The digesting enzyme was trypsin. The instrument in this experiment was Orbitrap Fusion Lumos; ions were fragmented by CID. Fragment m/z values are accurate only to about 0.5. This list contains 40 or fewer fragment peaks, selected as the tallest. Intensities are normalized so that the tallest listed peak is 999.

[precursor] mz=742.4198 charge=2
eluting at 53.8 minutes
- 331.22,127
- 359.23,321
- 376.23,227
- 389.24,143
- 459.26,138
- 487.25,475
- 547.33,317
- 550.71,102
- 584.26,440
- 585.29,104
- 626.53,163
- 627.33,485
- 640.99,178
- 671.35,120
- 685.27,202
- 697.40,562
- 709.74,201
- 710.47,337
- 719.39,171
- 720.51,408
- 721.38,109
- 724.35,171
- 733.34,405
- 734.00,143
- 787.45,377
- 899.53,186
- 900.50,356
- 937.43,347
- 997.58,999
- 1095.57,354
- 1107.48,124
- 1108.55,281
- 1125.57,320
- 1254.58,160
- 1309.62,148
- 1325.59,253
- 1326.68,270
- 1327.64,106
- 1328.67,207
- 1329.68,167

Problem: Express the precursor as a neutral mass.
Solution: That works out to 1482.825 Da: (m/z − 1.00728) × 2.

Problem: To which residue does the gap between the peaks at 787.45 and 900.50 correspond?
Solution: The residue mass of leucine or isoleucine (L/I) is 113.08, which matches the gap of 113.05.

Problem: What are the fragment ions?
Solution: 331.22 a1 | 359.23 b1 | 389.24 y3 | 459.26 a2 | 487.25 b2 | 584.26 b3 | 585.29 b3 13C | 697.40 b4 | 733.34 p-H2O++ | 787.45 y7 | 900.50 y8 | 997.58 y9 | 1095.57 b8 | 1108.55 y10-NH3 | 1125.57 y10 | 1309.62 b10

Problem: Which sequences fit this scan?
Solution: [TMT6plex]-EQPLPTAEITR
Assignment confidence: very strong
Other possibilities: nothing close

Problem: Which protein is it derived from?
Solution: Zinc finger protein 777 (ZNF777, Q9ULD5), residues 175 to 185.

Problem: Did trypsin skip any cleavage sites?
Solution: Zero.

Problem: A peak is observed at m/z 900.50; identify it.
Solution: m/z 900.50: y8, the last 8 residues (LPTAEITR), charge 1+.

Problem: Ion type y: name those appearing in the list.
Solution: y3, y7, y8, y9 and y10.